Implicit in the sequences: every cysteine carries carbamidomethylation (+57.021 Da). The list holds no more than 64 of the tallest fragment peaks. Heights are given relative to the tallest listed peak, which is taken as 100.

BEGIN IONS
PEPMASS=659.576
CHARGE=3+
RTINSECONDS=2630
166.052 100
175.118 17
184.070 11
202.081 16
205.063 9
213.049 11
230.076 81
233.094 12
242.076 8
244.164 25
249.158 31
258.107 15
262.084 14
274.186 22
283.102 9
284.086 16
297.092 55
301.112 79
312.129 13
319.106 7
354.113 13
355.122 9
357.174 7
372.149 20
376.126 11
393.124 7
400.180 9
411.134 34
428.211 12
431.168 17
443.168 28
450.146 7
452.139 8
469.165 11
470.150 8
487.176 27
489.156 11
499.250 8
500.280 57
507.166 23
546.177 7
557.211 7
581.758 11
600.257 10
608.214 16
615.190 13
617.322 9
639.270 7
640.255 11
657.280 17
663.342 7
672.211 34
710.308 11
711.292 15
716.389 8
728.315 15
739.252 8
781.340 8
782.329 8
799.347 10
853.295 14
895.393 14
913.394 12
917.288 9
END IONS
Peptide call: NDAADLGAAGGMGGMGGM[+31.9898]GGMM[+15.9949] (confidence 85%)
Modifications: dioxidation on M18 and oxidation on M22
Molecular formula: C73H121N23O31S5
Calculated monoisotopic mass: 1975.7202 Da
Intensity explained: 58%
Cleavages seen: 13 of 21
Neutral mass: 1975.706 Da
Stretches of unproven order: N1-D2, M12-M18
Labelled peaks: y1 = 166.052, a2 = 202.081, b2-NH3 = 213.049, b2 = 230.076, y2-CH4SO = 233.094, internal-DAA = 258.107, b3-H2O = 283.102, b3-NH3 = 284.086, y2 = 297.092, b3 = 301.112, y3 = 354.113, b4-NH3 = 355.122, internal-ADLG = 357.174, b4 = 372.149, y4-H2O = 393.124, y4 = 411.134, b5-H2O = 469.165, b5-NH3 = 470.150, b5 = 487.176, b6 = 600.257, b7-H2O = 639.270, b7-NH3 = 640.255, b7 = 657.280, b8-H2O = 710.308, b8-NH3 = 711.292, b8 = 728.315, b9-H2O = 781.340, b9-NH3 = 782.329, b9 = 799.347, b11-H2O = 895.393, b11 = 913.394

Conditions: Cleavage enzyme: trypsin. Instrument = Orbitrap Fusion Lumos; fragmentation = HCD.